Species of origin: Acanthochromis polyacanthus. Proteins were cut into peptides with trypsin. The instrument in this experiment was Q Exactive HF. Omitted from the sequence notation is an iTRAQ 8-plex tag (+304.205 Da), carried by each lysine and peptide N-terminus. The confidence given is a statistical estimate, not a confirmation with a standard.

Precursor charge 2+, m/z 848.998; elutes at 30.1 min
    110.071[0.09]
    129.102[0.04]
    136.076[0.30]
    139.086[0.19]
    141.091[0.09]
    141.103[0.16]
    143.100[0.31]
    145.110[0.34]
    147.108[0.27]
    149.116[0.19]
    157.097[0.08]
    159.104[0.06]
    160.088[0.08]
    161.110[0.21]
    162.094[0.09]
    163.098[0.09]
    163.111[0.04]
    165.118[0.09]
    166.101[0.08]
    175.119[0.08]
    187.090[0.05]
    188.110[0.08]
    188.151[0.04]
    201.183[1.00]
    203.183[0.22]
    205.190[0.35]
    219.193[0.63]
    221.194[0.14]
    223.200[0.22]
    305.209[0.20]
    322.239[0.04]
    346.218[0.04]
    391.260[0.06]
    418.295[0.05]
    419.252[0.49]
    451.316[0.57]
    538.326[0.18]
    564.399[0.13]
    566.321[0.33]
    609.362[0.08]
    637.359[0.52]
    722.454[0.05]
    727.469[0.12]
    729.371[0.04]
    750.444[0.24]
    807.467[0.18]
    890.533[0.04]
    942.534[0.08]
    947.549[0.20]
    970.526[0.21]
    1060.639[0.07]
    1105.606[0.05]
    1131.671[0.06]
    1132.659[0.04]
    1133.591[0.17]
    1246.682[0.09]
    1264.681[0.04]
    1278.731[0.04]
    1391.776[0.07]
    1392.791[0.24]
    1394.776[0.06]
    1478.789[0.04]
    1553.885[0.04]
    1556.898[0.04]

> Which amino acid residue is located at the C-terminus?
It is lysine (K).

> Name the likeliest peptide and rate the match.
NFAIGYYLK [confident]

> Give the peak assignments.
y1+	451.32
y2+	564.40
y3+	727.47
y4+	890.53
y5+	947.55
y6+	1060.64
y7+	1131.67
y8+	1278.73
b1+	419.25
b2+	566.32
b3+	637.36
b4+	750.44
b5+	807.47
b6+	970.53
b7+	1133.59
b8+	1246.68
a1+	391.26
a2+	538.33
a3+	609.36
a4+	722.45
a6+	942.53
immonium Y	136.08
whole tag	305.21

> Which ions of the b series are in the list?
b1, b2, b3, b4, b5, b6, b7 and b8.

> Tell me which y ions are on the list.
y1, y2, y3, y4, y5, y6, y7 and y8.

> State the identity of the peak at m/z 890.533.
The ion observed at m/z 890.533 is y4+. It represents the last 4 residues (YYLK), charge 1+.

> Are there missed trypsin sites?
None present.